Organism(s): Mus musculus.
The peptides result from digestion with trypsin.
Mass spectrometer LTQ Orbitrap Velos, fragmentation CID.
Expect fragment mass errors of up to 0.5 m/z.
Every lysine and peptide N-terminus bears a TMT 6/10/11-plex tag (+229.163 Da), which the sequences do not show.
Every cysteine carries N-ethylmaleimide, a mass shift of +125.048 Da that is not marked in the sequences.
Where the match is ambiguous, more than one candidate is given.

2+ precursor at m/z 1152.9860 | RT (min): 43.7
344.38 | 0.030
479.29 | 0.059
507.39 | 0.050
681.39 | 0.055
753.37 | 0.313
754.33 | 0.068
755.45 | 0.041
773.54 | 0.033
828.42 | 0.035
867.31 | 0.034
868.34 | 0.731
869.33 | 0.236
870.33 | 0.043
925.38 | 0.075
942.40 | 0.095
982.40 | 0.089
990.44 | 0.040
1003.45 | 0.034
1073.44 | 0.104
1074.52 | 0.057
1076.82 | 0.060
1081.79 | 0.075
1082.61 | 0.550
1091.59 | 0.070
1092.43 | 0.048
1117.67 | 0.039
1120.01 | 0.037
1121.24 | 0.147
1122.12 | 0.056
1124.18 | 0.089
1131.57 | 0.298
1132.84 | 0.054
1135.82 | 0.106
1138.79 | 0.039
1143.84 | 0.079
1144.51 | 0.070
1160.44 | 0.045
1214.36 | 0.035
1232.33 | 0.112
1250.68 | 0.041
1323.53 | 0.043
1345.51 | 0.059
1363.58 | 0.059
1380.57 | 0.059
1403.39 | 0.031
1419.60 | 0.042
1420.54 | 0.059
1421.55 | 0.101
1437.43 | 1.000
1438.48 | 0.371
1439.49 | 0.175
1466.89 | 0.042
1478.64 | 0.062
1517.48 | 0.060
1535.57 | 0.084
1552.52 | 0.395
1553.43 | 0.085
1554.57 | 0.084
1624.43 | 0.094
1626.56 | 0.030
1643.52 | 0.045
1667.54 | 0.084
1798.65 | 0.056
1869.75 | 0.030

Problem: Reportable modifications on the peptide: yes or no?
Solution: No, there is none to report.

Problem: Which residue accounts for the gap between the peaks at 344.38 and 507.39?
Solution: The separation is 163.01, consistent with tyrosine (Y) at residue mass 163.06.

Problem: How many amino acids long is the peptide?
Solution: Residue count: 19.

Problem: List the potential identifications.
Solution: GGYMDDGGYSMNFNMSSSR
Posterior probability: 99%

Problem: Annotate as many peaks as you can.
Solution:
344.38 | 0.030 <b2>
479.29 | 0.059 <a3>
507.39 | 0.050 <b3>
681.39 | 0.055 <y6>
753.37 | 0.313 <b5>
754.33 | 0.068 <b5 13C>
755.45 | 0.041 <?>
773.54 | 0.033 <?>
828.42 | 0.035 <y7>
867.31 | 0.034 <?>
868.34 | 0.731 <b6>
869.33 | 0.236 <b6 13C>
870.33 | 0.043 <?>
925.38 | 0.075 <?>
942.40 | 0.095 <y8>
982.40 | 0.089 <b8>
990.44 | 0.040 <?>
1003.45 | 0.034 <?>
1073.44 | 0.104 <y9>
1074.52 | 0.057 <y9 13C>
1076.82 | 0.060 <?>
1081.79 | 0.075 <?>
1082.61 | 0.550 <?>
1091.59 | 0.070 <?>
1092.43 | 0.048 <?>
1117.67 | 0.039 <?>
1120.01 | 0.037 <?>
1121.24 | 0.147 <?>
1122.12 | 0.056 <?>
1124.18 | 0.089 <?>
1131.57 | 0.298 <?>
1132.84 | 0.054 <?>
1135.82 | 0.106 <?>
1138.79 | 0.039 <?>
1143.84 | 0.079 <parent-H2O++>
1144.51 | 0.070 <?>
1160.44 | 0.045 <y10>
1214.36 | 0.035 <b10-H2O>
1232.33 | 0.112 <b10>
1250.68 | 0.041 <?>
1323.53 | 0.043 <y11>
1345.51 | 0.059 <b11-H2O>
1363.58 | 0.059 <?>
1380.57 | 0.059 <y12>
1403.39 | 0.031 <?>
1419.60 | 0.042 <y13-H2O>
1420.54 | 0.059 <y13-NH3>
1421.55 | 0.101 <?>
1437.43 | 1.000 <y13>
1438.48 | 0.371 <y13 13C>
1439.49 | 0.175 <?>
1466.89 | 0.042 <?>
1478.64 | 0.062 <?>
1517.48 | 0.060 <?>
1535.57 | 0.084 <y14-NH3>
1552.52 | 0.395 <y14>
1553.43 | 0.085 <y14 13C>
1554.57 | 0.084 <?>
1624.43 | 0.094 <b13>
1626.56 | 0.030 <?>
1643.52 | 0.045 <?>
1667.54 | 0.084 <y15>
1798.65 | 0.056 <y16>
1869.75 | 0.030 <b15>

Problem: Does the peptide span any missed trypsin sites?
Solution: None present.

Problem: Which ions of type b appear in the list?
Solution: b2, b3, b5, b6, b8, b10, b13 and b15.

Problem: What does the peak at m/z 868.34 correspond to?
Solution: At m/z 868.34: b6, corresponding to the first 6 residues (GGYMDD), charge 1+.